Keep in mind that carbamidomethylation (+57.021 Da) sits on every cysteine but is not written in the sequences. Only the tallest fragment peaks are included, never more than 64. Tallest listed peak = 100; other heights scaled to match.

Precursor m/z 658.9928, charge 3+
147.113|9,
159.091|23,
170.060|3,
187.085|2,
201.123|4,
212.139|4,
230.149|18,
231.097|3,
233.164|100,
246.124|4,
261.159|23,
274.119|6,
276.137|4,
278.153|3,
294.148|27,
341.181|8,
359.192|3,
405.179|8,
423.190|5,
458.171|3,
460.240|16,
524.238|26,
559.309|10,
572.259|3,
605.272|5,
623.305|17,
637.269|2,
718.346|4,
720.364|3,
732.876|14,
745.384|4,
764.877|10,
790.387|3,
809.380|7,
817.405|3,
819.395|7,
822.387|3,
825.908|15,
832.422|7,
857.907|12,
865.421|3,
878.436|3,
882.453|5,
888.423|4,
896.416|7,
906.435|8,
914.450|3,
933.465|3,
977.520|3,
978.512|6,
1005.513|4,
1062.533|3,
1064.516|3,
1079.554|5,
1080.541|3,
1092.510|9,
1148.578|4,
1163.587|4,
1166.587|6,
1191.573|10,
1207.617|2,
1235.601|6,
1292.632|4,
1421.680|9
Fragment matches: 147.113 (y1), 294.148 (y2), 423.190 (y3), 524.238 (y4), 623.305 (y5), 809.380 (y6), 896.416 (y7), 764.877 (y12 2+), 822.387 (y13 2+), 857.907 (y14 2+), 914.450 (y15 2+), 261.159 (b2), 865.421 (b7), 978.512 (b8), 1079.554 (b9), 1166.587 (b10), 230.149 (y2-CH4SO), 276.137 (y2-H2O), 359.192 (y3-CH4SO), 405.179 (y3-H2O), 460.240 (y4-CH4SO), 559.309 (y5-CH4SO), 745.384 (y6-CH4SO), 832.422 (y7-CH4SO), 933.465 (y8-CH4SO), 732.876 (y12-CH4SO 2+), 790.387 (y13-CH4SO 2+), 825.908 (y14-CH4SO 2+), 882.453 (y15-CH4SO 2+), 1062.533 (b9-NH3), 1148.578 (b10-H2O), 233.164 (a2), 201.123 (int(VT)), 231.097 (int(TE)), 246.124 (int(SW-CO)), 274.119 (int(SW)), 159.091 (imm W)
Sequence: FLADFRDLTSWVTEM[+15.9949]K (prob. 99%)
Calculated mass: 1973.9557 Da
Mass error: +0.4 ppm
Matched intensity: 78%
Backbone bonds with an ion: 13 of 15
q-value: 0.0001
Protein: Spectrin alpha chain, non-erythrocytic 1 (Sptan1, P16546)
Location: 366-381
Species: Mus musculus
Observed mass: 1973.957 Da
Order not shown by the fragments: F5-D7

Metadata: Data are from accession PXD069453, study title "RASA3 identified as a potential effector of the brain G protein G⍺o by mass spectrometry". Source organism: Mus musculus. Whole brain lysate pretreated with GDP or GTPγS; anti-Gαo or control IgG crosslinked-bead IP; short SDS-PAGE gel plug, in-gel trypsin digestion; nanoACQUITY UPLC C18, Q Exactive Plus DDA HCD. Experimental condition: material: whole brain lysate immunoprecipitate; treatment: control IgG IP; extract: gel plug in-gel tryptic digest. Proteolytic enzyme: trypsin. The peptide ions were fragmented by HCD; the mass spectrometer was Q Exactive Plus.